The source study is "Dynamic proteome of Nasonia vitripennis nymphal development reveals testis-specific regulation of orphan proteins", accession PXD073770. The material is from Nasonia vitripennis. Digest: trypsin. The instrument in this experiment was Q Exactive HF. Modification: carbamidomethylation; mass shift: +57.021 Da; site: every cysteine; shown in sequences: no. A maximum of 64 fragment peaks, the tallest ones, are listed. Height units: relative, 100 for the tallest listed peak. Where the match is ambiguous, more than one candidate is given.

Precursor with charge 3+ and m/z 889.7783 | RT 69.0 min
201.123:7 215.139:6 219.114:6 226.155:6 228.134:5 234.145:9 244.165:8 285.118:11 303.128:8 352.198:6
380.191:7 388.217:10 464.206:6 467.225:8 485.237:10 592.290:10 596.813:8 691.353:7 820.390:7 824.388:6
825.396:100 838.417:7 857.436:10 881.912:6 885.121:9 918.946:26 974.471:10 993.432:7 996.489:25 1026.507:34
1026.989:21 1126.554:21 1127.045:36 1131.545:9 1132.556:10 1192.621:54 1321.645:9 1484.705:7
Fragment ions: {"y2": 234.145, "y4": 464.206, "y5": 592.290, "y6": 691.353, "y7": 838.417, "y9": 996.489, "y11": 1192.621, "y11++": 596.813, "y12": 1321.645, "y13": 1484.705, "y17++": 918.946, "y19++": 1026.507, "y21++": 1126.554, "b4": 303.128, "y16-NH3++": 881.912, "y18-NH3++": 974.471, "b4-H2O": 285.118, "b6-H2O": 485.237, "int. IS": 201.123, "int. AF": 219.114, "int. QGPP": 380.191}
Possible peptides:
  GSTGISISQGPPTYEPVSAFVKDDSK, 99%
Modifications: none
Molecular formula: C117H183N29O42
Theoretical neutral mass: 2666.3075 Da
Precursor mass error: +2.1 ppm
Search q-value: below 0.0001
Neutral mass: 2666.313 Da
Order not shown by the fragments: G1-G4, S6-I7, S8-Q9, G10-T13, P16-V17, S18-A19, S25-K26